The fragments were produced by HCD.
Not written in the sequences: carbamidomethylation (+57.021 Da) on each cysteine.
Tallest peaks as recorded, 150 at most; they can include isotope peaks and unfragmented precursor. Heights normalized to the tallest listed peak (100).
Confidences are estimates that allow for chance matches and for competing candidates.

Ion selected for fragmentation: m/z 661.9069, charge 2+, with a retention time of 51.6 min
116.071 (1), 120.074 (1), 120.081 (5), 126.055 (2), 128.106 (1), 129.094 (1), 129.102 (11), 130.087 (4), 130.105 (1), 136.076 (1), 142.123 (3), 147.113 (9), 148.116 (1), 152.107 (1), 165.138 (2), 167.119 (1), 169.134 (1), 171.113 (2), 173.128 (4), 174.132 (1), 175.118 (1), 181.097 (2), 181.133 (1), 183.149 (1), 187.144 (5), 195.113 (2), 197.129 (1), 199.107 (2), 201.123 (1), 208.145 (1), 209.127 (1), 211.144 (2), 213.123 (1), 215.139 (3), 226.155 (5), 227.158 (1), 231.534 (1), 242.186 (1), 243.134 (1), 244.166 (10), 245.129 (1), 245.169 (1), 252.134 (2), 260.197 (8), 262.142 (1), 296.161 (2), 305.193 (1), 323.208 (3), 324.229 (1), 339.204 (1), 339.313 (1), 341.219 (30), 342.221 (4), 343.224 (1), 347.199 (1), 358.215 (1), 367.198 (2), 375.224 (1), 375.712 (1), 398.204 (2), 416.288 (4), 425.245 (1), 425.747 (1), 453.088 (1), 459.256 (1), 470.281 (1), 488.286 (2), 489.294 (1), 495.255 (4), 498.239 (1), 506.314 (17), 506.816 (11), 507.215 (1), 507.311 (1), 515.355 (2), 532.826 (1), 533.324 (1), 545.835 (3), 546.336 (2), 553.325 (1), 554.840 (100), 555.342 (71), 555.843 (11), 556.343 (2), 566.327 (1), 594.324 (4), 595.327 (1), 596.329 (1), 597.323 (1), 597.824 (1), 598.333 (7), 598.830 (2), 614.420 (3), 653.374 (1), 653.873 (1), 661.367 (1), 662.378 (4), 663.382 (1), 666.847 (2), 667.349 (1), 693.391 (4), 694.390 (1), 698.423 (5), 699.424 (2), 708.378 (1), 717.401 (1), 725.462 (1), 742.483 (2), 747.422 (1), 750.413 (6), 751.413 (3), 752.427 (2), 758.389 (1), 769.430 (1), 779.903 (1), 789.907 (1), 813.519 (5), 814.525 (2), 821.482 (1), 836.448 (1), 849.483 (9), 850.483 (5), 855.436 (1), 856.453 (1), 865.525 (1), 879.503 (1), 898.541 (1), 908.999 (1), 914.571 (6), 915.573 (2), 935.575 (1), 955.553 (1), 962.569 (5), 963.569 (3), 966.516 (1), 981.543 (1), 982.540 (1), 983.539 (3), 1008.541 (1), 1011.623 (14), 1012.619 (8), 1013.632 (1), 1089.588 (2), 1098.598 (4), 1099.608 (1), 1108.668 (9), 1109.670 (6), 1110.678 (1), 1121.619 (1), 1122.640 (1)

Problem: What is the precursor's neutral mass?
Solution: 1321.799 Da = 2 × (m/z − 1.00728).

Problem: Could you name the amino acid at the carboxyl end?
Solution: Residue: lysine (K).

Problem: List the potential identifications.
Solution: ITPPTAQVVGVLK
P(correct): 99%

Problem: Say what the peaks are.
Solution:
- y(1)-18, 129.102
- y(1)-17, 130.087
- y(1)-18 iso1, 130.105
- y(1), 147.113
- y(1) iso1, 148.116
- internal-PP-28, 167.119
- internal-TP-28, 171.113
- internal-TP-18, 181.097
- a(2), 187.144
- internal-PP, 195.113
- b(2)-18, 197.129
- internal-TP, 199.107
- b(2), 215.139
- y(2)-18, 242.186
- y(2), 260.197
- internal-TPP, 296.161
- internal-PPTA, 367.198
- internal-PTAQ, 398.204
- y(4), 416.288
- internal-PPTAQ, 495.255
- y(10)(2+), 506.314
- y(10)(2+) iso1, 506.816
- y(5), 515.355
- y(11)-18(2+), 545.835
- y(11)-18(2+) iso1, 546.336
- y(11)(2+), 554.840
- y(11)(2+) iso1, 555.342
- y(11)(2+) iso2, 555.843
- y(11)(2+) iso3, 556.343
- internal-PPTAQV, 594.324
- internal-PPTAQV iso1, 595.327
- internal-PPTAQV iso2, 596.329
- y(6), 614.420
- y(7)-17, 725.462
- y(7), 742.483
- y(8), 813.519
- y(8) iso1, 814.525
- y(9), 914.571
- y(9) iso1, 915.573
- y(10), 1011.623
- y(10) iso1, 1012.619
- y(11), 1108.668
- y(11) iso1, 1109.670
- y(11) iso2, 1110.678

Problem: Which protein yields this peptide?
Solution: F-actin-capping protein subunit alpha-1 (CAPZA1, P52907), residues 181 to 193.

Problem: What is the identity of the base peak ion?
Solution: The signal at m/z 554.840 corresponds to y(11)(2+), namely the last 11 residues (PPTAQVVGVLK), charge 2+.

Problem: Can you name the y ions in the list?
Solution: y1, y2, y4, y5, y6, y7, y8, y9, y10 and y11.

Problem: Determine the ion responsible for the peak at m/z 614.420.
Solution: m/z 614.420 is identified as y(6), representing the last 6 residues (VVGVLK), charge 1+.